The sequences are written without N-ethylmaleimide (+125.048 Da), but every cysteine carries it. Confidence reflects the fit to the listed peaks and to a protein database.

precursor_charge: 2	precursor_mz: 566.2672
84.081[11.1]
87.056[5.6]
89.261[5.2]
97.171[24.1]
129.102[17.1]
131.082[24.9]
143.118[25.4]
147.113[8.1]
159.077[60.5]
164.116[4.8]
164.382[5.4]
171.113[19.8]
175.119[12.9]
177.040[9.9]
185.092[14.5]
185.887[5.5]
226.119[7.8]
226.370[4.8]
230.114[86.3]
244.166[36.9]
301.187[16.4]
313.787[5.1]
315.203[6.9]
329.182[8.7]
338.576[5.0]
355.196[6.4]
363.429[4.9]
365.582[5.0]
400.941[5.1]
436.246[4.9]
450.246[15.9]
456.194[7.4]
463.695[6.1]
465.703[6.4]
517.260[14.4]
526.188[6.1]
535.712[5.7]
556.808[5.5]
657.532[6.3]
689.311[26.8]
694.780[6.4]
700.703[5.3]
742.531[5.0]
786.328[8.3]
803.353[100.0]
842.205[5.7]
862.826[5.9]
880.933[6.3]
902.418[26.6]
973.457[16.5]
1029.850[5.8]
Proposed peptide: SAAVNGDSDAPK (near certain)
Theoretical neutral mass: 1130.5204 Da | Bond coverage: 8 of 11 | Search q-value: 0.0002 | Taxon: Drosophila melanogaster | Observed mass: 1130.520 Da | Residues the ladder does not order: S1-A2, G6-D7, S8-D9
Fragment ions: 147.11 -> y1, 244.17 -> y2, 315.20 -> y3, 517.26 -> y5, 689.31 -> y7, 803.35 -> y8, 902.42 -> y9, 973.46 -> y10, 159.08 -> b2, 230.11 -> b3, 329.18 -> b4, 129.10 -> y1-H2O, 786.33 -> y8-NH3, 131.08 -> a2, 301.19 -> a4, 143.12 -> int(AV-CO), 171.11 -> int(AV), 84.08 -> imm K-NH3, 87.06 -> imm N

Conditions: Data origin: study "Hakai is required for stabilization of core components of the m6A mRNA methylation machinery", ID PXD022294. The sample comes from Drosophila melanogaster. Sample conditions: strain: S2R+; material: cells; genotype: control knockdown (lacZ dsRNA). The protease used was trypsin. Instrument = Q Exactive Plus; fragmentation = HCD.